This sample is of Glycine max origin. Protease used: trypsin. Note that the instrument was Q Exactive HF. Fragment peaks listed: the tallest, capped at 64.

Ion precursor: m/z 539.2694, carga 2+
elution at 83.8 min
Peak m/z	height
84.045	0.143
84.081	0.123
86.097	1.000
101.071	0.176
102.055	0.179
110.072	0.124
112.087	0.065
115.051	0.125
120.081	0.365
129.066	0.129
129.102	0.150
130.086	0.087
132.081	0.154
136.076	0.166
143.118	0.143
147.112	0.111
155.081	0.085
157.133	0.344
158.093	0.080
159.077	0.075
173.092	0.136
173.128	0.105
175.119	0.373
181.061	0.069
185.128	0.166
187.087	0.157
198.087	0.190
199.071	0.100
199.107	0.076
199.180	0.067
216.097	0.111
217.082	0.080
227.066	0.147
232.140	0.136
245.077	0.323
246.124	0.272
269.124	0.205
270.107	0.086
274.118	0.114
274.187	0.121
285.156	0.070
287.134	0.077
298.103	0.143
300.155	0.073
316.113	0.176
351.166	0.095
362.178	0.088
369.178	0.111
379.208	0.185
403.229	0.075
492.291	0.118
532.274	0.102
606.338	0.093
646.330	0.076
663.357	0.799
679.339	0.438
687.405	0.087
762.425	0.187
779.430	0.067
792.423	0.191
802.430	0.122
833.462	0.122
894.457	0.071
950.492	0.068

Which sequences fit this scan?
EDAVGNIFGR [99%]

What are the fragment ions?
  84.045 imm(E-H2O)
  86.097 imm(L/I)
  102.055 a(1)
  112.087 imm(R-NH3)
  120.081 imm(F)
  158.093 y(1)-NH3
  175.119 y(1)
  217.082 a(2)
  227.066 b(2)-H2O
  232.140 y(2)
  245.077 b(2)
  285.156 int. GNI
  298.103 b(3)-H2O
  316.113 b(3)
  362.178 y(3)-NH3
  379.208 y(3)
  492.291 y(4)
  606.338 y(5)
  646.330 y(6)-NH3
  663.357 y(6)
  762.425 y(7)
  833.462 y(8)

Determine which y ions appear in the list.
y1, y2, y3, y4, y5, y6, y7 and y8.

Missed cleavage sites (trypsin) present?
It has none.